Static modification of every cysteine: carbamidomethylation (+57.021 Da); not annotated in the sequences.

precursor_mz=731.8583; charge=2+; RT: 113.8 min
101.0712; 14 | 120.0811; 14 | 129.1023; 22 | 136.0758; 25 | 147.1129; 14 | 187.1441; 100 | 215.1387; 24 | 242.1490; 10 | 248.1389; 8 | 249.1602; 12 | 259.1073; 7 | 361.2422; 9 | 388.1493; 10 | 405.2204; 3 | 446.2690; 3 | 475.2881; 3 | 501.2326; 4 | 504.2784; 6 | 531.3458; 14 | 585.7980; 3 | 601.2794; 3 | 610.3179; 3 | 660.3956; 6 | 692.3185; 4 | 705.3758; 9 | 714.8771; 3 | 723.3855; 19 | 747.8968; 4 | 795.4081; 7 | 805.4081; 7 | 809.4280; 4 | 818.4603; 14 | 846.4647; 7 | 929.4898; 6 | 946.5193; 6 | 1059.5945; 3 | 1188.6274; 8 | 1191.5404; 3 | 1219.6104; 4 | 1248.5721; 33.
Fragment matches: 147.1129 = y_1+, 361.2422 = y_3+, 531.3458 = y_5+, 660.3956 = y_6+, 846.4647 = y_7+, 1191.5404 = y_10+, 1248.5721 = y_11+, 215.1387 = b_2+, 129.1023 = y_1-H2O+, 187.1441 = a_2+
Likeliest peptide: TLGDDDWEGITIK (confidence 99%)
Modified residues: none | Molecular formula: C64H99N15O24 | Protein match: Ubiquitin carboxyl-terminal hydrolase 14 (usp-14, Q17361) | Position in protein: 49-61 | Residues the ladder does not order: T1-L2, G9-I10, T11-I12
Probable second peptide in the scan: QFELQLTELQSK, 2+, precursor 732.39. Ions: 475.2881 = y_4+, 705.3758 = y_6+, 818.4603 = y_7+, 946.5193 = y_8+, 1059.5945 = y_9+

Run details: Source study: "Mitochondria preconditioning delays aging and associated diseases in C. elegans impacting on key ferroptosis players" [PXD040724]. The sample was taken from Caenorhabditis elegans. The digesting enzyme was trypsin. Measurements were performed with Q Exactive as the instrument.